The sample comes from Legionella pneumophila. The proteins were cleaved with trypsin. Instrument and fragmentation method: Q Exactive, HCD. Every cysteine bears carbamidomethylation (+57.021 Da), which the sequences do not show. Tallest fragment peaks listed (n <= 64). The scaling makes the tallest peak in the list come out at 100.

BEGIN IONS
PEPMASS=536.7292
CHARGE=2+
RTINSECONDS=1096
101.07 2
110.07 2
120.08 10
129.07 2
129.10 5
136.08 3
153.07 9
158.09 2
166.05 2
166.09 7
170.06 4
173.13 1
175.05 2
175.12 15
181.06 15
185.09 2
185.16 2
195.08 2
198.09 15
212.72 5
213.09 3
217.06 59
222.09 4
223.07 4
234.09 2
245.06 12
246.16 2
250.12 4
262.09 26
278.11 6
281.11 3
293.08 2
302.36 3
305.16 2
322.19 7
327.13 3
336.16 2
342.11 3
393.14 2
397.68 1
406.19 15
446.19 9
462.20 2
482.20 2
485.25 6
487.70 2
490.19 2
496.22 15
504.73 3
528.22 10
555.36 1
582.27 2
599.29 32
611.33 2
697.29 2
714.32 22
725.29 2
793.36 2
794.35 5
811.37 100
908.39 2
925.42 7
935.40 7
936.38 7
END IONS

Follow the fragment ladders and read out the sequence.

Since the precursor at m/z 536.7292 has charge 2+, its neutral mass is 1071.444 Da.

y series, C-terminal end first, starting from the mass of water plus a proton (19.018):
y1 175.12: +156.10 = R
y2 322.19: +147.07 = F
y3 485.25: +163.06 = Y
y4 599.29: +114.04 = N
y5 714.32: +115.03 = D
y6 811.37: +97.05 = P
y7 925.42: +114.05 = N
The whole peptide (MH+) lies 147.03 above the last y ion, matching M(+15.99)

The peptide in the match is M[Oxidation]NPDNYFR, at 1071.444 Da by calculation.

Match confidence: 0.99
Interpreted peaks: Imm-F at 120.08, Imm-Y at 136.08, y1-NH3 at 158.09, y1 at 175.12, internal-PD-CO at 185.09, b2-CH4SO at 198.09, internal-PD at 213.09, a2 at 234.09, b2-NH3 at 245.06, internal-NY-CO at 250.12, b2 at 262.09, internal-NY at 278.11, y2-NH3 at 305.16, y2 at 322.19, internal-NPD at 327.13, b3-NH3 at 342.11, internal-DNY at 393.14, y6-NH3 2+ at 397.68, y6 2+ at 406.19, y3 at 485.25, internal-PDNY at 490.19, parent-CH4SO 2+ at 504.73, parent-NH3 2+ at 528.22, y4-NH3 at 582.27, y4 at 599.29, y5-NH3 at 697.29, y5 at 714.32, y6-H2O at 793.36, y6-NH3 at 794.35, y6 at 811.37, y7-NH3 at 908.39, y7 at 925.42